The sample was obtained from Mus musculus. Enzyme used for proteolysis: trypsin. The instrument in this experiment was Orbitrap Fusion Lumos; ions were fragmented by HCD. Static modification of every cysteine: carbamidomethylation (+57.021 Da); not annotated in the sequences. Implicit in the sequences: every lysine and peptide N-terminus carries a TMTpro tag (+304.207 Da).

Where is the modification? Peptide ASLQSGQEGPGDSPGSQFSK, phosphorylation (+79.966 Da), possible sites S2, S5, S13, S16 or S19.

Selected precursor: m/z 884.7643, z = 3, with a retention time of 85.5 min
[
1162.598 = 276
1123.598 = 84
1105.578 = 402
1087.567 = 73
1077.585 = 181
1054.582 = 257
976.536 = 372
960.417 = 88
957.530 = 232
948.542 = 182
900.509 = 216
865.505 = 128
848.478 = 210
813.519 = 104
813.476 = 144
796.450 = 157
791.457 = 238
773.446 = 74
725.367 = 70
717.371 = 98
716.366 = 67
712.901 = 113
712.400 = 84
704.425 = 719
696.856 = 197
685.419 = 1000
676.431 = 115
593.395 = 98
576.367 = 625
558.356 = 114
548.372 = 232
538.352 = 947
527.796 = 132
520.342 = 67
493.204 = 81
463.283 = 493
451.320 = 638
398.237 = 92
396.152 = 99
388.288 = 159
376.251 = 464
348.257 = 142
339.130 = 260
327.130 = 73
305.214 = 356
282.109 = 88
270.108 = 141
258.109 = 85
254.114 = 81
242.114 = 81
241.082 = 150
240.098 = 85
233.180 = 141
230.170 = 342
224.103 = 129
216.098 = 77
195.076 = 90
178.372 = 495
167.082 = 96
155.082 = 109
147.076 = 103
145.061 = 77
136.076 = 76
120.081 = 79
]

y5 at 900.509, y6 at 957.530 and y7 at 1054.582: consistent with S13, not with S16. S13 fits y2 at 538.352, y3 at 685.419 and y7 at 1054.582; the alternative, S19, fails to. Judged by b7 at 976.536, b8 at 1105.578 and b9 at 1162.598, the fit is to S13 and not to S5. The modified residue is S13: ASLQSGQEGPGDS(+79.97)PGSQFSK.

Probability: 99%
Peak identities: 451.320: y1 | 538.352: y2 | 685.419: y3 | 813.476: y4 | 900.509: y5 | 957.530: y6 | 1054.582: y7 | 527.796: y7^2 | 376.251: b1 | 463.283: b2 | 576.367: b3 | 704.425: b4 | 791.457: b5 | 848.478: b6 | 976.536: b7 | 1105.578: b8 | 1162.598: b9 | 520.342: y2-18 | 796.450: y4-17 | 398.237: y4-18^2 | 1123.598: y8-98 | 696.856: y11-98^2 | 725.367: y12-98^2 | 558.356: b3-18 | 773.446: b5-18 | 1087.567: b8-18 | 348.257: a1 | 548.372: a3 | 676.431: a4 | 948.542: a7 | 1077.585: a8 | 145.061: SG internal | 155.082: GP internal | 216.098: QS internal | 224.103: PGS-18 internal | 240.098: QE-18 internal | 242.114: PGS internal | 258.109: QE internal | 270.108: PGD internal | 327.130: GPGD internal | 120.081: immonium F | 305.214: whole tag